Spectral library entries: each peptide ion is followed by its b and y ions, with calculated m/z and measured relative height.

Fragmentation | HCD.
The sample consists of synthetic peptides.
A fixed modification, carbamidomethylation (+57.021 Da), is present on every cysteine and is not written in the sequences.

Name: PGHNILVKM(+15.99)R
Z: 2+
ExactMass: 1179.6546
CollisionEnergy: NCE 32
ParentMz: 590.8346
mass_to_charge: [155.081, 175.119, 292.140, 322.154, 406.183, 445.268, 450.249, 513.797, 519.267, 542.308, 549.318, 632.352, 662.402, 731.420, 775.486, 889.529, 1083.609]
intensity: [8.0, 26.0, 49.0, 7.0, 41.0, 8.0, 20.0, 100.0, 45.0, 58.0, 26.0, 21.0, 61.0, 11.0, 39.0, 63.0, 6.0]
assignment: ["b(2)", "y(1)", "b(3)", "y(2)", "b(4)", "y(7)²⁺", "y(3)", "y(8)²⁺", "b(5)", "y(9)²⁺", "y(4)", "b(6)", "y(5)", "b(7)", "y(6)", "y(7)", "y(9)"]

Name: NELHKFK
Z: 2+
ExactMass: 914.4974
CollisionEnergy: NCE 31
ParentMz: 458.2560
mass_to_charge: [147.113, 244.093, 280.171, 294.181, 336.713, 357.177, 401.235, 422.276, 494.236, 559.335, 622.331, 672.419, 769.399, 801.462]
intensity: [48.0, 100.0, 13.0, 55.0, 21.0, 23.0, 16.0, 62.0, 20.0, 89.0, 21.0, 93.0, 18.0, 18.0]
assignment: ["y(1)", "b(2)", "y(4)²⁺", "y(2)", "y(5)²⁺", "b(3)", "y(6)²⁺", "y(3)", "b(4)", "y(4)", "b(5)", "y(5)", "b(6)", "y(6)"]

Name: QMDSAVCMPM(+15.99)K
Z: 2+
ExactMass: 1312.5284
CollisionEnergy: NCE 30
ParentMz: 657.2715
mass_to_charge: [147.113, 260.106, 294.148, 375.133, 391.201, 462.165, 522.241, 533.202, 682.272, 781.341, 852.378, 939.410, 1054.437, 1185.477]
intensity: [11.0, 12.0, 7.0, 5.0, 100.0, 1.0, 22.0, 4.0, 60.0, 43.0, 21.0, 19.0, 37.0, 6.0]
assignment: ["y(1)", "b(2)", "y(2)", "b(3)", "y(3)", "b(4)", "y(4)", "b(5)", "y(5)", "y(6)", "y(7)", "y(8)", "y(9)", "y(10)"]

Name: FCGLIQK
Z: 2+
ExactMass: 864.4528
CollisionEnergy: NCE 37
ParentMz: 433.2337
mass_to_charge: [147.113, 275.171, 308.106, 365.128, 388.255, 478.212, 501.340, 558.361, 718.392]
intensity: [62.5, 100.0, 41.7, 75.0, 81.2, 16.7, 14.6, 72.9, 41.7]
assignment: ["y(1)", "y(2)", "b(2)", "b(3)", "y(3)", "b(4)", "y(4)", "y(5)", "y(6)"]

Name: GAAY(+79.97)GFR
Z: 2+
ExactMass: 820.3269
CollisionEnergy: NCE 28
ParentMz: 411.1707
mass_to_charge: [129.066, 175.119, 200.103, 322.187, 347.141, 379.209, 382.660, 443.133, 622.238, 693.276]
intensity: [31.0, 19.0, 10.0, 4.0, 56.0, 51.0, 12.0, 2.0, 75.0, 100.0]
assignment: ["b(2)", "y(1)", "b(3)", "y(2)", "y(5)²⁺", "y(3)", "y(6)²⁺", "b(4)", "y(4)", "y(5)"]

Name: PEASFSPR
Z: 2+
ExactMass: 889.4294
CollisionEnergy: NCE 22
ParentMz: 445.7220
mass_to_charge: [227.103, 272.172, 298.140, 359.204, 385.172, 506.272, 532.240, 593.304, 619.272, 664.341, 793.384]
intensity: [52.0, 3.0, 16.0, 7.0, 5.0, 11.0, 2.0, 27.0, 1.0, 100.0, 37.0]
assignment: ["b(2)", "y(2)", "b(3)", "y(3)", "b(4)", "y(4)", "b(5)", "y(5)", "b(6)", "y(6)", "y(7)"]

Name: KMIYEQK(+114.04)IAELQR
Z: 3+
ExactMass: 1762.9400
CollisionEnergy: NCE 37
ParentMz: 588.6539
mass_to_charge: [175.119, 260.143, 303.178, 373.227, 416.262, 518.268, 536.290, 545.304, 616.341, 665.333, 729.425, 793.391, 971.563, 1035.529, 1099.622, 1228.664, 1391.728]
intensity: [14.0, 3.0, 6.0, 8.0, 21.0, 2.0, 7.0, 25.0, 100.0, 7.0, 50.0, 10.0, 8.0, 3.0, 2.0, 2.0, 1.0]
assignment: ["y(1)", "b(2)", "y(2)", "b(3)", "y(3)", "b(7)²⁺", "b(4)", "y(4)", "y(5)", "b(5)", "y(6)", "b(6)", "y(7)", "b(7)", "y(8)", "y(9)", "y(10)"]